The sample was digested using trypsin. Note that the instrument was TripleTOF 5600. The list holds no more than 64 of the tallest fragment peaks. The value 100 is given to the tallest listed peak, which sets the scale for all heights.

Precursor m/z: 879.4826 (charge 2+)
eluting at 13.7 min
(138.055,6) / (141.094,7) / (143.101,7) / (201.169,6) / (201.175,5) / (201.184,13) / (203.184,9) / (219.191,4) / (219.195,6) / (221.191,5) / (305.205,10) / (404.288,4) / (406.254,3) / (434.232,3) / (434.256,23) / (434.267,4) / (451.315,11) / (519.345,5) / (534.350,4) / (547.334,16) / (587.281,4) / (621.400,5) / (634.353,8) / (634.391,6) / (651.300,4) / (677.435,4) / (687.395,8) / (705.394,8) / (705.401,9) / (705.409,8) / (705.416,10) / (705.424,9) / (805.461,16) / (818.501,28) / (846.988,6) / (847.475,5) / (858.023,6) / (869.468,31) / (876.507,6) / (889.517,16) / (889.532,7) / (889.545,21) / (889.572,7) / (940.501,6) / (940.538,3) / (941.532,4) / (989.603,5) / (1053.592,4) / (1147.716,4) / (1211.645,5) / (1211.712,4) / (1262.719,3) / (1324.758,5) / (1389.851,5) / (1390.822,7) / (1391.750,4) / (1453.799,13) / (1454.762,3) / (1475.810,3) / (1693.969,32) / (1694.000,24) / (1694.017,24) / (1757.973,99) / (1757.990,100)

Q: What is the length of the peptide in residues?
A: It has 11 residues.

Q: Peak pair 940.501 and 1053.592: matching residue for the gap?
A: A gap of 113.091 fits leucine or isoleucine (L/I), residue mass 113.084.

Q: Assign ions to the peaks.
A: y(1) +K[+304.2054] (451.32); y(5) (869.47); y(6) +A (940.50); y(7) +L (1053.59); y(9) +SA (1211.65); y(10) +I (1324.76); b(1) +[+304.2054]-E (434.26); b(2) +I (547.33); b(4) +SA (705.41); b(5) +L (818.50); b(6) +A (889.53); y(6)-CH4SO (876.51); b(4)-H2O (687.40); a(1) (406.25); a(2) (519.35); precursor (1757.99)

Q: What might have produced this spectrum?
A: {"[+304.2054]-EISALAPSSM[+15.9949]K[+304.2054]": "99%"}